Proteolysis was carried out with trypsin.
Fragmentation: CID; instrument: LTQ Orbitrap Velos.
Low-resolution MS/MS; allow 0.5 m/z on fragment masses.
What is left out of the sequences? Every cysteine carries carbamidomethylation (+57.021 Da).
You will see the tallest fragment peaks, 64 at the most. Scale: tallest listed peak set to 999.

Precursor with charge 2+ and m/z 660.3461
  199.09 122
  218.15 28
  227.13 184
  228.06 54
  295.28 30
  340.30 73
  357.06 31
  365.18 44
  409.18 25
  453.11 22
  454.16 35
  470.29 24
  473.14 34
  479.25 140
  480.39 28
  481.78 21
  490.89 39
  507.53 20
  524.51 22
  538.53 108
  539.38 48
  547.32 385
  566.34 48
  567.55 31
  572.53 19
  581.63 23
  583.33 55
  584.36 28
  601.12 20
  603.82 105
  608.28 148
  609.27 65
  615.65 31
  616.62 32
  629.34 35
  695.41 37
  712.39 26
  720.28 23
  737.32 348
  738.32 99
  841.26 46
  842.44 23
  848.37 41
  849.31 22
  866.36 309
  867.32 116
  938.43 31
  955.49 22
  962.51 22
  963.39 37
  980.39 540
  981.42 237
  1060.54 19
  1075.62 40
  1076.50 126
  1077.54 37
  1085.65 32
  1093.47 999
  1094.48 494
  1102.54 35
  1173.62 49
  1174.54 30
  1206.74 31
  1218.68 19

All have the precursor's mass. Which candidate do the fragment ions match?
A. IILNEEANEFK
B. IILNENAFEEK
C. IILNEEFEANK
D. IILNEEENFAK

Option D, IILNEEENFAK. The b and y ions that match come to 15 for A, 13 for B, 15 for C and 21 for D.

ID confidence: 0.99
Explained peaks: y2 at 218.15, y3 at 365.18, y4 at 479.25, y5 at 608.28, y6 at 737.32, y7 at 866.36, y8 at 980.39, y8^2 at 490.89, y9 at 1093.47, y9^2 at 547.32, y10^2 at 603.82, b2 at 227.13, b3 at 340.30, b4 at 454.16, b5 at 583.33, b6 at 712.39, b7 at 841.26, b8 at 955.49, b9 at 1102.54, b10 at 1173.62, y6-17 at 720.28, y7-18 at 848.37, y8-17 at 963.39, y9-17 at 1076.50, y9-18^2 at 538.53, b5-17 at 566.34, b6-17 at 695.41, b8-17 at 938.43, a2 at 199.09, y4 M+1 at 480.39, b5 M+1 at 584.36, y5 M+1 at 609.27, y6 M+1 at 738.32, b7 M+1 at 842.44, y7 M+1 at 867.32, y8 M+1 at 981.42, y9-17 M+1 at 1077.54, y9 M+1 at 1094.48, b10 M+1 at 1174.54